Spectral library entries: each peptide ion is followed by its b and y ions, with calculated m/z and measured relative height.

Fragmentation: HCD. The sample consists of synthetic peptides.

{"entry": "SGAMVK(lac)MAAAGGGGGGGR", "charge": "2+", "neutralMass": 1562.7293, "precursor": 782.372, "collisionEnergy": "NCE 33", "mass": [175.119, 216.098, 574.269, 645.306, 646.323, 716.343, 787.381, 918.421, 919.438, 990.475], "y": [100.0, 64.2, 75.8, 46.0, 57.1, 32.1, 73.2, 41.0, 61.3, 56.9], "assignment": ["y1", "b3", "y8", "y9", "b6", "y10", "y11", "y12", "b9", "b10"]}

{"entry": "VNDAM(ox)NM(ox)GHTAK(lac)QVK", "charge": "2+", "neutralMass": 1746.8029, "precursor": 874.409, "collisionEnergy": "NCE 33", "mass": [147.113, 214.119, 329.146, 374.240, 645.393, 940.521], "y": [38.8, 54.5, 43.1, 35.9, 53.4, 100.0], "assignment": ["y1", "b2", "b3", "y3", "y5", "y8"]}

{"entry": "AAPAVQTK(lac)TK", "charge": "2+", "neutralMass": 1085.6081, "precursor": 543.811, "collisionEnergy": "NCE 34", "mass": [143.081, 147.113, 240.134, 248.160, 311.171, 339.195, 388.729, 410.240, 424.248, 448.277, 472.774, 508.293, 538.298, 549.324, 677.383, 776.451, 847.488, 944.541], "y": [6.3, 4.3, 5.6, 5.7, 4.3, 1.7, 1.3, 1.1, 0.5, 7.3, 100.0, 2.4, 0.3, 20.6, 31.0, 54.1, 42.9, 22.1], "assignment": ["b2", "y1", "b3", "y2", "b4", "y5^2", "y6^2", "b5", "y7^2", "y3", "y8^2", "y9^2", "b6", "y4", "y5", "y6", "y7", "y8"]}

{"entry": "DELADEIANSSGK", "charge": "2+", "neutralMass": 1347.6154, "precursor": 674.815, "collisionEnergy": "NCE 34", "mass": [147.113, 204.134, 245.077, 291.166, 358.161, 378.198, 429.198, 492.241, 544.225, 563.278, 617.302, 673.268, 676.362, 786.352, 805.405, 920.432, 991.469, 1104.553], "y": [5.0, 6.2, 100.0, 10.0, 28.6, 15.1, 10.9, 20.2, 1.7, 37.6, 0.5, 2.4, 21.0, 0.4, 16.1, 46.1, 47.1, 11.2], "assignment": ["y1", "y2", "b2", "y3", "b3", "y4", "b4", "y5", "b5", "y6", "y12^2", "b6", "y7", "b7", "y8", "y9", "y10", "y11"]}

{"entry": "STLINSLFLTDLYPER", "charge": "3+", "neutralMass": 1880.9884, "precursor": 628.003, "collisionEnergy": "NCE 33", "mass": [175.119, 189.087, 201.111, 282.642, 302.171, 304.162, 401.214, 415.255, 447.222, 529.298, 564.278, 616.330, 677.356, 677.362, 729.414, 792.389, 876.483, 893.436, 1006.520, 1153.589, 1266.673, 1353.705, 1467.748], "y": [30.6, 16.3, 6.8, 2.6, 18.0, 4.9, 100.0, 7.3, 1.9, 22.0, 96.1, 11.1, 81.0, 81.0, 5.5, 68.9, 6.6, 87.2, 34.0, 26.6, 3.4, 2.4, 2.0], "assignment": ["y1", "b2", "y3^2", "y4^2", "b3", "y2", "y3", "b4", "y7^2", "b5", "y4", "b6", "y11^2", "y5", "b7", "y6", "b8", "y7", "y8", "y9", "y10", "y11", "y12"]}

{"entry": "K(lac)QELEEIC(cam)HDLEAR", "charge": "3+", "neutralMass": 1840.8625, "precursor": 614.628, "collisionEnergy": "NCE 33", "mass": [175.119, 246.156, 329.182, 370.688, 375.199, 458.225, 488.283, 571.309, 603.310, 700.351, 740.369, 829.394, 942.478], "y": [25.0, 87.9, 71.6, 33.7, 17.5, 38.6, 57.8, 8.5, 63.7, 8.9, 100.0, 13.4, 3.5], "assignment": ["y1", "y2", "b2", "y6^2", "y3", "b3", "y4", "b4", "y5", "b5", "y6", "b6", "b7"]}

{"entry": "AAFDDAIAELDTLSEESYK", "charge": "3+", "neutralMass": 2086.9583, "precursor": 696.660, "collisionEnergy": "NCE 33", "mass": [143.081, 147.113, 290.150, 310.176, 397.208, 405.177, 428.208, 520.204, 526.251, 591.241, 655.293, 704.325, 742.325, 775.362, 855.409, 904.405, 956.457, 1017.489, 1071.484, 1132.516, 1184.568, 1313.611, 1346.647, 1384.648], "y": [13.4, 9.2, 4.8, 16.0, 26.6, 8.0, 1.9, 14.2, 17.2, 23.0, 18.4, 17.5, 100.0, 9.5, 30.0, 10.5, 26.8, 2.7, 42.5, 1.7, 12.1, 5.1, 2.8, 9.2], "assignment": ["b2", "y1", "b3", "y2", "y3", "b4", "y7^2", "b5", "y4", "b6", "y5", "b7", "y6", "b8", "y7", "b9", "y8", "b10", "y9", "b11", "y10", "y11", "b13", "y12"]}

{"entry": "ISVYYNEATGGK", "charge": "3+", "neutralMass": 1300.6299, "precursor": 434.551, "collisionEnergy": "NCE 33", "mass": [147.113, 181.605, 201.123, 204.134, 261.156, 300.192, 362.203, 433.241, 463.255, 551.264, 562.283, 626.318, 676.326, 740.361, 839.389, 1002.453], "y": [69.3, 4.6, 100.0, 52.3, 80.6, 41.2, 72.7, 30.0, 18.7, 4.2, 10.5, 5.0, 6.2, 7.9, 5.9, 3.8], "assignment": ["y1", "y4^2", "b2", "y2", "y3", "b3", "y4", "y5", "b4", "y10^2", "y6", "b5", "y7", "b6", "y8", "y9"]}

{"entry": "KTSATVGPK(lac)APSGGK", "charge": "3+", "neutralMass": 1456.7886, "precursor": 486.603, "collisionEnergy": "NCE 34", "mass": [131.081, 147.113, 204.134, 223.124, 230.150, 261.156, 348.188, 388.219, 407.227, 435.738, 445.241, 489.267, 516.278, 588.335, 645.357, 716.394, 813.446, 870.468, 942.525], "y": [5.3, 35.6, 7.5, 9.8, 5.0, 12.0, 19.0, 6.4, 61.5, 20.8, 100.0, 34.0, 62.2, 10.1, 25.3, 27.0, 29.5, 18.3, 12.7], "assignment": ["y3^2", "y1", "y2", "y5^2", "b2", "y3", "y4", "b4", "y8^2", "y9^2", "y5", "b5", "y6", "b6", "b7", "y7", "y8", "y9", "b9"]}

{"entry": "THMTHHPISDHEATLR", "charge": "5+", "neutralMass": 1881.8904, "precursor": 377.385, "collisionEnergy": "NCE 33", "mass": [175.119, 239.114, 288.203, 310.154, 363.698, 370.154, 373.164, 389.251, 460.288, 464.728, 471.202, 521.270, 589.330, 608.261, 726.389], "y": [93.5, 89.1, 35.0, 13.1, 61.0, 37.6, 27.2, 60.4, 100.0, 53.9, 19.2, 20.9, 77.6, 28.7, 33.8], "assignment": ["y1", "b2", "y2", "y8^3", "y6^2", "b3", "b6^2", "y3", "y4", "y8^2", "b4", "y9^2", "y5", "b5", "y6"]}

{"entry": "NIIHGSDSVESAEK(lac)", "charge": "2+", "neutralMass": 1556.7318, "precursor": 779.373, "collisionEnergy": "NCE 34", "mass": [110.071, 228.134, 341.218, 348.177, 419.214, 478.277, 506.246, 609.268, 622.331, 635.288, 665.810, 722.352, 734.357, 737.358, 821.389, 824.390, 923.458, 936.416, 1023.448, 1052.501, 1080.469, 1139.533, 1210.570, 1217.528, 1330.612], "y": [38.1, 92.2, 22.3, 12.3, 7.6, 19.5, 15.9, 84.5, 4.4, 13.8, 20.1, 7.1, 5.0, 6.5, 18.0, 8.1, 12.6, 5.8, 16.2, 8.7, 100.0, 5.6, 7.0, 84.1, 22.5], "assignment": ["imm H", "b2", "b3", "y2", "y3", "b4", "y4", "y11^2", "b6", "y5", "y12^2", "y13^2", "y6", "b7", "y7", "b8", "b9", "y8", "y9", "b10", "y10", "b11", "b12", "y11", "y12"]}

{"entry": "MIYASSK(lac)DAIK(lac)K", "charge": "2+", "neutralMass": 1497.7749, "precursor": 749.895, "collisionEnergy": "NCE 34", "mass": [147.113, 245.132, 347.229, 408.195, 423.750, 460.313, 467.266, 479.232, 510.782, 531.350, 546.301, 566.264, 627.832, 646.377, 846.493, 933.525, 968.439, 1020.557, 1039.476, 1091.594, 1254.658, 1367.742], "y": [18.5, 95.1, 91.7, 36.3, 2.6, 24.4, 3.7, 6.5, 3.3, 34.9, 1.6, 2.0, 2.4, 35.6, 21.6, 44.6, 1.6, 100.0, 1.9, 72.5, 85.4, 5.0], "assignment": ["y1", "b2", "y2", "b3", "y6^2", "y3", "y7^2", "b4", "y8^2", "y4", "y9^2", "b5", "y10^2", "y5", "y6", "y7", "b8", "y8", "b9", "y9", "y10", "y11"]}

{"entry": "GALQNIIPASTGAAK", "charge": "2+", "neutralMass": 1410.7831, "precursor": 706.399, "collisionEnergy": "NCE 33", "mass": [129.066, 147.113, 218.150, 242.150, 289.187, 346.208, 351.693, 370.208, 447.256, 484.251, 534.288, 597.336, 605.325, 702.378, 710.420, 815.462, 928.546, 1042.589, 1170.648], "y": [1.8, 7.2, 2.3, 28.1, 2.1, 7.5, 1.6, 4.4, 6.0, 4.4, 9.7, 6.4, 4.0, 100.0, 1.4, 49.5, 11.8, 17.7, 2.3], "assignment": ["b2", "y1", "y2", "b3", "y3", "y4", "y8^2", "b4", "y5", "b5", "y6", "b6", "y7", "y8", "b7", "y9", "y10", "y11", "y12"]}